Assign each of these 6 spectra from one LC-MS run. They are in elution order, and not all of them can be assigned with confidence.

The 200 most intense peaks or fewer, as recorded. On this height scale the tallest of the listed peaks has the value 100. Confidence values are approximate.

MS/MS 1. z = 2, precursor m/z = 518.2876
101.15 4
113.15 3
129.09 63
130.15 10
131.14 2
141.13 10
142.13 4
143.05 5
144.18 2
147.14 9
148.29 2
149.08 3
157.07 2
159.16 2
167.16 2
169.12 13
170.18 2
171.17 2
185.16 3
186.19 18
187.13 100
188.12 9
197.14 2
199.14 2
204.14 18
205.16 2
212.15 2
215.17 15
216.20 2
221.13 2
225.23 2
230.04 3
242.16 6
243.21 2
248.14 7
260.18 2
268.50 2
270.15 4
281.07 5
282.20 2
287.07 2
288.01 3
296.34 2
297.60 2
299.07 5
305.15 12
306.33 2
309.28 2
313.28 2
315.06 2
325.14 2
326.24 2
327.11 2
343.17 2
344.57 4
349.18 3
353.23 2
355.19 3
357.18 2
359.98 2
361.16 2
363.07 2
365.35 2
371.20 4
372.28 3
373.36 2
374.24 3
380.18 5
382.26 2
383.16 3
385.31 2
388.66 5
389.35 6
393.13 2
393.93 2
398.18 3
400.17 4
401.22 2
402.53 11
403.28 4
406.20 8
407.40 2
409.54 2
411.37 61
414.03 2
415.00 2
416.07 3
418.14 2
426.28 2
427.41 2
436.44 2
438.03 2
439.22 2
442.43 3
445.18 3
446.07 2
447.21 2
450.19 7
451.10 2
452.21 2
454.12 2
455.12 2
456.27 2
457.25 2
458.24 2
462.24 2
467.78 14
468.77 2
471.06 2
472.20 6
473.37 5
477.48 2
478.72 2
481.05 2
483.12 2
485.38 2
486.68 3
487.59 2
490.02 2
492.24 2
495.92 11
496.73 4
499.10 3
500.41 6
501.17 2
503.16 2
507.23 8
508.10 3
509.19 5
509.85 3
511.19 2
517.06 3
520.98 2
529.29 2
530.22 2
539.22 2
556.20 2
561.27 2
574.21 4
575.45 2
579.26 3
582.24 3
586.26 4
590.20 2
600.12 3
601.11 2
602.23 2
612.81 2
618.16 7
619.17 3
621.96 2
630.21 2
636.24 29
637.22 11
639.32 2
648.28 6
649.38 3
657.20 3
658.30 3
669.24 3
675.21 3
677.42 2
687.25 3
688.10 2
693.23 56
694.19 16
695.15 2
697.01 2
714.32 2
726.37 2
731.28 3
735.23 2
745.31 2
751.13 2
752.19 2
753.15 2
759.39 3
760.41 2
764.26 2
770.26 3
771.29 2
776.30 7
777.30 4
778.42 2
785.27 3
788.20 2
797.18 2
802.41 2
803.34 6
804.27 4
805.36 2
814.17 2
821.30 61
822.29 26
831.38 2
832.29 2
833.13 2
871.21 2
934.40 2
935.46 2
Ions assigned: 147.14 is y(1) +K, 248.14 is y(2) +T, 349.18 is y(3) +T, 450.19 is y(4) +T, 636.24 is y(5) +E(cam), 693.23 is y(6) +G, 821.30 is y(7) +K, 411.37 is y(7)++, 467.78 is y(8)++ +L, 215.17 is b(2) +TL, 343.17 is b(3) +K, 400.17 is b(4) +G, 586.26 is b(5) +E(cam), 687.25 is b(6) +T, 129.09 is y(1)-H2O, 197.14 is b(2)-H2O, 187.13 is a(2), 451.10 is y(4) isotope, 637.22 is y(5) isotope, 694.19 is y(6) isotope, 822.29 is y(7) isotope
Rank 1: TLKGE(cam)TTTK
P(correct): 55%
Other contenders: TLK(cam)GETTTK (15%)
Neutral mass: 1034.561 Da

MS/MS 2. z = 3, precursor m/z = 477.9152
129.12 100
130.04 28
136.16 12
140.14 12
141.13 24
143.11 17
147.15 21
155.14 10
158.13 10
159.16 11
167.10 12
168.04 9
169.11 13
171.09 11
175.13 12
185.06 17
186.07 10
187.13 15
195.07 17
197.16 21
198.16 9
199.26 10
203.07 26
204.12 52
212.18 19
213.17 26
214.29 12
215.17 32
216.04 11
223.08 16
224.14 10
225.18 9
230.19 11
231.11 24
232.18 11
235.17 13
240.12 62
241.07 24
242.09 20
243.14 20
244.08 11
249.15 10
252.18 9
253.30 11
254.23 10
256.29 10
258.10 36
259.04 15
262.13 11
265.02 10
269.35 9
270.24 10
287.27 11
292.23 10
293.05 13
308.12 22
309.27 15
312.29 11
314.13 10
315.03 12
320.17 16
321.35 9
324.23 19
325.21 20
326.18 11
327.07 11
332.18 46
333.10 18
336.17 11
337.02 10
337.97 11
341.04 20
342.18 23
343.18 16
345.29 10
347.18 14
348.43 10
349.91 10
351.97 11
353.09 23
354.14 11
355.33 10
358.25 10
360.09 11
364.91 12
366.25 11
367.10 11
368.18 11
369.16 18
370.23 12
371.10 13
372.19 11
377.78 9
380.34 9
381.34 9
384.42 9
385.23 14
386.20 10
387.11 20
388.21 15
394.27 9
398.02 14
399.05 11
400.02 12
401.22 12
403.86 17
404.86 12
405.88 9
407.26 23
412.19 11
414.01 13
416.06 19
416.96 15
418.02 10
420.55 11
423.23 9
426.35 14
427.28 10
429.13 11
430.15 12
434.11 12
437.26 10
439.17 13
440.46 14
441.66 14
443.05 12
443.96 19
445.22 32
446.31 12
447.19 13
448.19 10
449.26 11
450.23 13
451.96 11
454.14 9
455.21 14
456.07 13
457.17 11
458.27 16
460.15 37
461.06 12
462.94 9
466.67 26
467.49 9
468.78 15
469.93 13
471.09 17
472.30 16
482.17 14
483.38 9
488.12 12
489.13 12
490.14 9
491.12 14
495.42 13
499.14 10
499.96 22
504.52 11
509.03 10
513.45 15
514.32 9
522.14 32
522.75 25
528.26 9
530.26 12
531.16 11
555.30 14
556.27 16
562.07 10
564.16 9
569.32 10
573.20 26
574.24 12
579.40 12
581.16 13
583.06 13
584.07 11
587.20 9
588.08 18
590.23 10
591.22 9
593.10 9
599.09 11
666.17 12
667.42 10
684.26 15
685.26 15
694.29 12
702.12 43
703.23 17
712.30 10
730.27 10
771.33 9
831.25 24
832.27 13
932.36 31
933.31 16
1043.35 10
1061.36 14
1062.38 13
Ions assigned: 204.12 is y(1) +K(cam), 332.18 is y(2) +K, 445.22 is y(3) +I, 573.20 is y(4) +Q, 702.12 is y(5) +E, 831.25 is y(6) +E, 932.36 is y(7) +T, 1061.36 is y(8) +E, 258.10 is b(2) +EQ, 371.10 is b(3) +I, 730.27 is b(6) +ETE, 240.12 is b(2)-H2O, 446.31 is y(3) isotope, 574.24 is y(4) isotope, 703.23 is y(5) isotope, 832.27 is y(6) isotope, 933.31 is y(7) isotope
Rank 1: EQIETEEQIKK(cam)
P(correct): 65%
Other contenders: EQIETEEQIK(cam)K (10%)
Neutral mass: 1430.724 Da

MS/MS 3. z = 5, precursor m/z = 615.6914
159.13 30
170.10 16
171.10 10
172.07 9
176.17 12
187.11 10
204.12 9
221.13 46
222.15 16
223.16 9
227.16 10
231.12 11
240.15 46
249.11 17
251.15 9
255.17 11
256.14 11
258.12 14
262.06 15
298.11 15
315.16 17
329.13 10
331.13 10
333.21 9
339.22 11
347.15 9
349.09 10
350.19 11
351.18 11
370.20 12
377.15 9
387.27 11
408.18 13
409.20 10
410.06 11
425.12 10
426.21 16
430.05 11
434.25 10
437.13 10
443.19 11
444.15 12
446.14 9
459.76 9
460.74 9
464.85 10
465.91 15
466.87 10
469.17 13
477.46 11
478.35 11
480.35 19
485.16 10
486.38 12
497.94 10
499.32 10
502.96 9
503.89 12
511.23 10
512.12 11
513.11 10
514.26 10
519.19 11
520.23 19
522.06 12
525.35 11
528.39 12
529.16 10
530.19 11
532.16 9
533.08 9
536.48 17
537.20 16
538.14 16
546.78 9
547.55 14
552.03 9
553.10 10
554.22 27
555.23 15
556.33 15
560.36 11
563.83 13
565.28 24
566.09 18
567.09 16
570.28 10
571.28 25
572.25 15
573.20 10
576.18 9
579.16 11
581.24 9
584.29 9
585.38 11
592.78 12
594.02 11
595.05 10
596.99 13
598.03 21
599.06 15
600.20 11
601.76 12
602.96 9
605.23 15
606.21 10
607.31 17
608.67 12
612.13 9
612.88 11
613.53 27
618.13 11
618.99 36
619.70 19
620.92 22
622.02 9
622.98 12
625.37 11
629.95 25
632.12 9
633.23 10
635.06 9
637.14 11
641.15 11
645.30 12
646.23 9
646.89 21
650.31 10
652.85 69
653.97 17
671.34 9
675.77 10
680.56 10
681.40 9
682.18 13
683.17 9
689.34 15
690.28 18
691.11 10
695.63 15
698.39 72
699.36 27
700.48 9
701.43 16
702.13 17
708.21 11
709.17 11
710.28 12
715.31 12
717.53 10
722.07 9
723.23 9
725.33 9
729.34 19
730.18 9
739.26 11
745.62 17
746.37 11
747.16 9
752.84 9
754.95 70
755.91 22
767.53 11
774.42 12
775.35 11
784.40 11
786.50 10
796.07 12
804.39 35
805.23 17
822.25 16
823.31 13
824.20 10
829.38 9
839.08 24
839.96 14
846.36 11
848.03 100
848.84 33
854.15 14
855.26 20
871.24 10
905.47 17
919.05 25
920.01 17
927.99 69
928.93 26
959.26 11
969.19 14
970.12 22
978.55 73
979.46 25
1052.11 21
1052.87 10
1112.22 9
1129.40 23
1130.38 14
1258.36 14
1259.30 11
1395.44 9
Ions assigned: 333.21 is y(2) +E(cam)K, 434.25 is y(3) +T, 571.28 is y(4) +H, 708.21 is y(5) +H, 822.25 is y(6) +N, 1129.40 is y(9) +GLH, 698.39 is y(11)++ +HE, 754.95 is y(12)++ +L, 804.39 is y(13)++ +V, 848.03 is y(14)++ +S, 927.99 is y(15)++ +C(cam), 618.99 is y(15)+++, 978.55 is y(16)++ +T, 652.85 is y(16)+++, 1052.11 is y(17)++ +F, 258.12 is b(2) +EK, 444.15 is b(3) +W, 240.15 is b(2)-H2O, 159.13 is W immonium, 1130.38 is y(9) isotope
Rank 1: EKWQQGNTFTC(cam)SVLHEGLHNHHTE(cam)K
P(correct): 40%
Other contenders: EKWQQGNTFTC(cam)SVLHEGLHNHH(cam)TEK (20%); EKWQQGNTFTC(cam)SVLHEGLHNHHTEK(cam) (10%)
Neutral mass: 3073.421 Da

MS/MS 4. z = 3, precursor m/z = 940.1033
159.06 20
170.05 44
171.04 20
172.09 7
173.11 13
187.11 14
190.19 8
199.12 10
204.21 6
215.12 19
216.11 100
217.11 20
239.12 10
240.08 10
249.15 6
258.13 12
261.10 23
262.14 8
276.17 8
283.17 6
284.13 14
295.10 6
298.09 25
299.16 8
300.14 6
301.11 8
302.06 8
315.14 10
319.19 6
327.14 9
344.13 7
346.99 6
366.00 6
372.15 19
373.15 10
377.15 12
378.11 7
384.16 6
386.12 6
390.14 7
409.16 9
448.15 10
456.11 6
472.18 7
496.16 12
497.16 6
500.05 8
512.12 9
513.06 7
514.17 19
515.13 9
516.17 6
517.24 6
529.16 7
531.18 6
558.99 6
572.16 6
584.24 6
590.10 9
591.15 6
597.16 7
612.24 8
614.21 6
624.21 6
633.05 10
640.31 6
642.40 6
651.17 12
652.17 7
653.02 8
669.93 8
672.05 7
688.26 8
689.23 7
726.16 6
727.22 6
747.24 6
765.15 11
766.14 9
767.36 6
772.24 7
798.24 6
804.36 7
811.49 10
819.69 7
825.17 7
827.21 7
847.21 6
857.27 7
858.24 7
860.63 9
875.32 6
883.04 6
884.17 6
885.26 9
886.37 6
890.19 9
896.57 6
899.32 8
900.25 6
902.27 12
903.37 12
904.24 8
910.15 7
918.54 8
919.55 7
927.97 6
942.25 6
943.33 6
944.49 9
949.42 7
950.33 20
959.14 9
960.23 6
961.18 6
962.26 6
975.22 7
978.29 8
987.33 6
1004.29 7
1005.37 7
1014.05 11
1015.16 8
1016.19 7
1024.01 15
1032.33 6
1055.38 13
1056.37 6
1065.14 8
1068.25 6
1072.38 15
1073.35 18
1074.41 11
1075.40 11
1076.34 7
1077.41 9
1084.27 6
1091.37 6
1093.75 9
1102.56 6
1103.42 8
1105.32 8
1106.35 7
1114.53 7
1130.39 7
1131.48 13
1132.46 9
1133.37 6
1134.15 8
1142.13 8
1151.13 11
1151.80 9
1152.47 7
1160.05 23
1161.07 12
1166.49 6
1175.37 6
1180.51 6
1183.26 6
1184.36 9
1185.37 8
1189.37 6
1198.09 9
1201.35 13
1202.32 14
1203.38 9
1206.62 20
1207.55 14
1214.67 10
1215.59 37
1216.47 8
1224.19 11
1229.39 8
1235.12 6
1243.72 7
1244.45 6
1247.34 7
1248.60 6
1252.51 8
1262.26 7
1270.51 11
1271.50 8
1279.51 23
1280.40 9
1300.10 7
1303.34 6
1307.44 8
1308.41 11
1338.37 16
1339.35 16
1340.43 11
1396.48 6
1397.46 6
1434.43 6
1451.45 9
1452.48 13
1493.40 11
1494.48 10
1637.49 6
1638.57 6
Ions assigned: 276.17 is y(2) +EK, 377.15 is y(3) +T, 514.17 is y(4) +H, 651.17 is y(5) +H, 765.15 is y(6) +N, 1072.38 is y(9) +GLH, 1201.35 is y(10) +E, 1338.37 is y(11) +H, 1451.45 is y(12) +L, 301.11 is b(2) +NW, 672.05 is b(6), 959.14 is b(17)++, 496.16 is y(4)-H2O, 1055.38 is y(9)-NH3, 1184.36 is y(10)-NH3, 159.06 is W immonium, 1056.37 is y(9)-NH3 isotope, 1185.37 is y(10)-NH3 isotope
Rank 1: NWEAGNTFTC(cam)SVLHEGLHNHHTEK
P(correct): 85%
Mods: carbamidomethylation on C10; Cleavages seen: 12 of 23; Neutral mass: 2817.288 Da; Cleavage: one end was not made by the enzyme; Residues whose order the peaks leave open: N1-W2, E3-N6, T7-V12, G16-L17, E23-K24

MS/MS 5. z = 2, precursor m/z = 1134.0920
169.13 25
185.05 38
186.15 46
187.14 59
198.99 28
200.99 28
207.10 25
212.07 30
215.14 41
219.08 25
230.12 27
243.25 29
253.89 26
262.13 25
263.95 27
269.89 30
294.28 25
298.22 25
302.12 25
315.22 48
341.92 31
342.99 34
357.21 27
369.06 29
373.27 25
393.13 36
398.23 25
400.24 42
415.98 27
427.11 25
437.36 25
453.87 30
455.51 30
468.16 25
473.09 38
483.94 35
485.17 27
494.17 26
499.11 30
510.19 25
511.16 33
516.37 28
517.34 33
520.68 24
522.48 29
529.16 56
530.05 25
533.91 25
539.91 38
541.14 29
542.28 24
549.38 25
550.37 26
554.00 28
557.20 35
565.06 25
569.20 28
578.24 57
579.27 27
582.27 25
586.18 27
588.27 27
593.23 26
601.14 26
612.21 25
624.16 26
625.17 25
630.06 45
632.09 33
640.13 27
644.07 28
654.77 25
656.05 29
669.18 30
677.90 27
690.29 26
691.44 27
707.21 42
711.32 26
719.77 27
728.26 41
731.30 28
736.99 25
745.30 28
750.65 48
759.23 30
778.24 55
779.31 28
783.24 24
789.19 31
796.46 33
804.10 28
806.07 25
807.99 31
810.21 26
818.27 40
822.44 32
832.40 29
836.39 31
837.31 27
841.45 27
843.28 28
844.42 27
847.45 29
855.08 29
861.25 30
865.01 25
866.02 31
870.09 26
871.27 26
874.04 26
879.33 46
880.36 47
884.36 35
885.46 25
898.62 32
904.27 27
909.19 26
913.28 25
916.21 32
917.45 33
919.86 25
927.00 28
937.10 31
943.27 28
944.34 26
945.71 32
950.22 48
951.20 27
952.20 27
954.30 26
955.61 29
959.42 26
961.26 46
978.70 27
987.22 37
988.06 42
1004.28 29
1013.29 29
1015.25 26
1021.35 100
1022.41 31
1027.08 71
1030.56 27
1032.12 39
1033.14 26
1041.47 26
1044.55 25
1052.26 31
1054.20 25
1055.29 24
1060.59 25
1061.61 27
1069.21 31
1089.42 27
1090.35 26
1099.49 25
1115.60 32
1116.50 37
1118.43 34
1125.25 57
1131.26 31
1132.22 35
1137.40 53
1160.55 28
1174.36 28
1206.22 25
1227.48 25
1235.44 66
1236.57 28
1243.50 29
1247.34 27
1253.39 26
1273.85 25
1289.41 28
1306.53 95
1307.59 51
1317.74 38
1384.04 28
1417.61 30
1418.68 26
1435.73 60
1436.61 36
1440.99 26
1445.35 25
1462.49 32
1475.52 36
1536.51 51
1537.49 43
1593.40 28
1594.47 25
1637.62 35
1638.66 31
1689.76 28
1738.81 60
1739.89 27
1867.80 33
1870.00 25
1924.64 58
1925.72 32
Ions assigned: 393.13 is y(3) +VFK, 578.24 is y(4) +K(cam), 707.21 is y(5) +E, 778.24 is y(6) +A, 879.33 is y(7) +T, 950.22 is y(8) +A, 1021.35 is y(9) +A, 1235.44 is y(11) +VD, 1306.53 is y(12) +A, 1435.73 is y(13) +E, 1536.51 is y(14) +T, 1637.62 is y(15) +T, 1738.81 is y(16) +T, 1867.80 is y(17) +E, 1924.64 is y(18) +G, 1027.08 is y(19)++ +K, 215.14 is b(2) +TL, 342.99 is b(3) +K, 400.24 is b(4) +G, 529.16 is b(5) +E, 630.06 is b(6) +T, 731.30 is b(7) +T, 832.40 is b(8) +T, 961.26 is b(9) +E, 1131.26 is b(11) +AV, 1689.76 is b(17), 511.16 is b(5)-H2O, 612.21 is b(6)-H2O, 943.27 is b(9)-H2O, 1015.25 is b(10)-NH3, 187.14 is a(2), 315.22 is a(3), 1125.25 is precursor-H2O++, 530.05 is b(5) isotope, 579.27 is y(4) isotope, 779.31 is y(6) isotope, 951.20 is y(8) isotope, 1022.41 is y(9) isotope, 1236.57 is y(11) isotope, 1307.59 is y(12) isotope, 1436.61 is y(13) isotope, 1537.49 is y(14) isotope, 1638.66 is y(15) isotope, 1739.89 is y(16) isotope, 1925.72 is y(18) isotope
Rank 1: TLKGETTTEAVDAATAEK(cam)VFK
P(correct): 80%
Neutral mass: 2266.169 Da

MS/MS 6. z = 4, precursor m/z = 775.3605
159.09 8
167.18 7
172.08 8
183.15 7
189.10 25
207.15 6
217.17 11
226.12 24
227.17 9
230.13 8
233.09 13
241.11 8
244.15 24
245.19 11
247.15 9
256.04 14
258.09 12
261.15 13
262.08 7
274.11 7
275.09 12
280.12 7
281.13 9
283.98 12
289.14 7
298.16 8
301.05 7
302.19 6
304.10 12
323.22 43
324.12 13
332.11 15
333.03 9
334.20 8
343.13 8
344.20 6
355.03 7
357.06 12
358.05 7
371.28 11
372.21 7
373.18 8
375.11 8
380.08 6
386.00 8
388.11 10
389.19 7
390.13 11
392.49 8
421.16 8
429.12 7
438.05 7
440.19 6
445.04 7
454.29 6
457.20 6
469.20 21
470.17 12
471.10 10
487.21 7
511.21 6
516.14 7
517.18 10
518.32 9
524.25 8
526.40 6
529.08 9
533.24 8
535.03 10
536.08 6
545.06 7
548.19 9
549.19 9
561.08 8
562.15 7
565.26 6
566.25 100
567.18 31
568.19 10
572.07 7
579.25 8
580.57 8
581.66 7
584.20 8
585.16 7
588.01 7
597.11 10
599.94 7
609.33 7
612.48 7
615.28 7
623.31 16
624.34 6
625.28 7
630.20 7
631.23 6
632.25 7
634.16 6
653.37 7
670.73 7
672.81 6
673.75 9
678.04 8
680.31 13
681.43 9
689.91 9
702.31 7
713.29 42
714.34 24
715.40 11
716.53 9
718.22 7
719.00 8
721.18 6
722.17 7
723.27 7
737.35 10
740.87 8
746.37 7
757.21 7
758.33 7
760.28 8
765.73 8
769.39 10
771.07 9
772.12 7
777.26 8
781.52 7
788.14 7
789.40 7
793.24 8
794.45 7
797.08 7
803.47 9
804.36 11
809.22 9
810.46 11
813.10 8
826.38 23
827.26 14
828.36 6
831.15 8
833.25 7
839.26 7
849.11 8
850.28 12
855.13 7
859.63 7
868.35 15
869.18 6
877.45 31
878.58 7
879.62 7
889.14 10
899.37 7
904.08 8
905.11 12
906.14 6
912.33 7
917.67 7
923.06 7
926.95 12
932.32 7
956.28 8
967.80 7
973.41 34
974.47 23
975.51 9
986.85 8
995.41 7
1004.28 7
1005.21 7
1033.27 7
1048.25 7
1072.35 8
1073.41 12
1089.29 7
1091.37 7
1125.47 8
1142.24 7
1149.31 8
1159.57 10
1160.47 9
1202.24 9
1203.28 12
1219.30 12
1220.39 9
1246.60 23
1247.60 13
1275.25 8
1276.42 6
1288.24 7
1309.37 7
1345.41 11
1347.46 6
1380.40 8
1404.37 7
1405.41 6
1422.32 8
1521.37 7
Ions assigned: 244.15 is y(2) +PK, 469.20 is y(4) +PK, 566.25 is y(5) +P, 713.29 is y(6) +F, 826.38 is y(7) +I, 973.41 is y(8) +F, 1159.57 is y(10) +SV, 1246.60 is y(11) +S, 1125.47 is y(20)++, 332.11 is b(3) +NC(cam)G, 561.08 is b(5) +GD(cam), 721.18 is b(6) +C(cam), 849.11 is b(7) +K, 1219.30 is b(10) +PC(cam)I, 769.39 is b(13)++ +C(cam)TG, 877.45 is b(15)++ +SE, 926.95 is b(16)++ +V, 831.15 is b(7)-H2O, 1089.29 is b(9)-NH3, 868.35 is b(15)-H2O++, 304.10 is a(3), 771.07 is precursor-H2O++++, 567.18 is y(5) isotope, 714.34 is y(6) isotope, 827.26 is y(7) isotope, 974.47 is y(8) isotope, 1160.47 is y(10) isotope, 1220.39 is b(10) isotope, 1247.60 is y(11) isotope
Rank 1: NC(cam)GGD(cam)C(cam)KPC(cam)IC(cam)TGSEVSSVFIFPPKPK
P(correct): 40%
Other contenders: (cam)-NC(cam)GGDC(cam)KPC(cam)IC(cam)TGSEVSSVFIFPPKPK (25%); NC(cam)GGDC(cam)K(cam)PC(cam)IC(cam)TGSEVSSVFIFPPKPK (5%)
Neutral mass: 3097.413 Da

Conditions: This sample is of Plasmodium berghei ANKA origin. Experimental condition: strain: ANKA; material: purified gametocytes; extract: co-immunoprecipitation, on-bead trypsin digest. The proteins were cleaved with trypsin. The mass spectrometer used for acquisition was Orbitrap Fusion Lumos. Fragment tolerance: 0.5 m/z.